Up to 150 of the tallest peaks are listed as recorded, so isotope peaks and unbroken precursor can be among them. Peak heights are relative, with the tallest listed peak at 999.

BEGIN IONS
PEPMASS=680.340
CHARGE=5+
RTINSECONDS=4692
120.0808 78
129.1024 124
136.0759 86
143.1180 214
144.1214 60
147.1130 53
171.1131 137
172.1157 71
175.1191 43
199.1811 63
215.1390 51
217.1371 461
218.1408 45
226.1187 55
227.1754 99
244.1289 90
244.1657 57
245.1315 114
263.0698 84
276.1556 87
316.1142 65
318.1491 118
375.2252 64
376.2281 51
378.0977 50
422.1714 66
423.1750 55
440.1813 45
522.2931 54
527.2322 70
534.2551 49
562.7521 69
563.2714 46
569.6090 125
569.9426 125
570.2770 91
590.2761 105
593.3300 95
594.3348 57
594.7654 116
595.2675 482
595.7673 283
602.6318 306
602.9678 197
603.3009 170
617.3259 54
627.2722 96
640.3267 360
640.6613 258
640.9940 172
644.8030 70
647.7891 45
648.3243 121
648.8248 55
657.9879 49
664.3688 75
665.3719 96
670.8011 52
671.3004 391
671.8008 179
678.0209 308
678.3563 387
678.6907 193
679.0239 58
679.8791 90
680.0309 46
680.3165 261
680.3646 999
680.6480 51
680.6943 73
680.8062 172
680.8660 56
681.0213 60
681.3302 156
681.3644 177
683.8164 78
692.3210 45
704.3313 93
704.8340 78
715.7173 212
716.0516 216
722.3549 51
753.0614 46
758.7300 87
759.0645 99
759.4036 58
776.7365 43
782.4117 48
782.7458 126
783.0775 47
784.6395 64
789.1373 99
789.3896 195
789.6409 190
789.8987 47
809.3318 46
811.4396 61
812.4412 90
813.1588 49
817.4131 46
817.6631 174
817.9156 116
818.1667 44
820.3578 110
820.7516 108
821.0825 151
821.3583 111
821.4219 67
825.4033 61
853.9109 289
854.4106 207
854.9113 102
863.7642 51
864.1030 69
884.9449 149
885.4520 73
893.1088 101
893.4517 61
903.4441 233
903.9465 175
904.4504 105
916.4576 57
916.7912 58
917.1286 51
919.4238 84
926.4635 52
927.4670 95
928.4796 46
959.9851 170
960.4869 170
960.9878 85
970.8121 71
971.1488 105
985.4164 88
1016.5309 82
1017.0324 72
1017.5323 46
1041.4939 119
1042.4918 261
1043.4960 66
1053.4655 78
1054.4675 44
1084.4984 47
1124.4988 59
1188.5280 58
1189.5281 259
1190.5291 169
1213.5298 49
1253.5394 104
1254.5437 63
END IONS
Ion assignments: 217.14 is a2, 678.36 is y17^3+ isotope, 640.33 is y16^3+, 678.02 is y17^3+, 602.63 is y15^3+, 853.91 is y14^2+, 640.66 is y16^3+ isotope, 903.44 is y15^2+, 716.05 is y18^3+ isotope, 715.72 is y18^3+, 854.41 is y14^2+ isotope, 602.97 is y15^3+ isotope, 678.69 is y17^3+ 2nd isotope, 903.95 is y15^2+ isotope, 640.99 is y16^3+ 2nd isotope, 960.49 is y16^2+ isotope, 603.30 is y15^3+ 2nd isotope, 959.99 is y16^2+, 821.08 is y21^3+ isotope, 782.75 is y20^3+ isotope, 569.94 is y14^3+ isotope, 569.61 is y14^3+, 245.13 is b2, 820.75 is y21^3+, 590.28 is y9^2+, 904.45 is y15^2+ 2nd isotope, 971.15 is y25^3+ isotope, 1253.54 is b11, 854.91 is y14^2+ 2nd isotope, 759.06 is y19^3+ isotope, 627.27 is b11^2+, 704.33 is y11^2+, 570.28 is y14^3+ 2nd isotope, 758.73 is y19^3+, 136.08 is Y immonium, 960.99 is y16^2+ 2nd isotope, 1016.53 is y17^2+, 704.83 is y11^2+ isotope, 683.82 is b12^2+, 1053.47 is b9, 1017.03 is y17^2+ isotope, 970.81 is y25^3+, 527.23 is b9^2+, 562.75 is b10^2+, 864.10 is y22^3+ isotope, 821.42 is y21^3+ 2nd isotope, 316.11 is internal EDA, 1254.54 is b11 isotope, 825.40 is y13^2+, 1124.50 is b10, 679.02 is y17^3+ 3rd isotope, 759.40 is y19^3+ 2nd isotope, 916.79 is y24^3+ isotope, 916.46 is y24^3+, 722.35 is b6, 863.76 is y22^3+, 917.13 is y24^3+ 2nd isotope, 782.41 is y20^3+, 783.08 is y20^3+ 2nd isotope, 1017.53 is y17^2+ 2nd isotope, 218.14 is a2 isotope, 647.79 is y10^2+, 1054.47 is b9 isotope, 175.12 is y1
Sequences that fit:
1) MIDKYASEDAELLLVGNKLDC(+57.02)ETDREITR [0.99]
Formula: C143H237N39O52S2
Monoisotopic mass: 3396.6541 Da
Intensity explained: 46%
Protein match: Ras-related protein Rab-12 (RAB12, Q6IQ22)
Protein's organism: Homo sapiens
Precursor neutral mass: 3396.664 Da

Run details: Sample organism: Homo sapiens. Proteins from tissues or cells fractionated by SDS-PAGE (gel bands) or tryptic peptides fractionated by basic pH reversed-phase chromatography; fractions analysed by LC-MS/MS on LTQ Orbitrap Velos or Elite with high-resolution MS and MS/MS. Enzymatic digestion was performed using trypsin. Precursors were fragmented using HCD.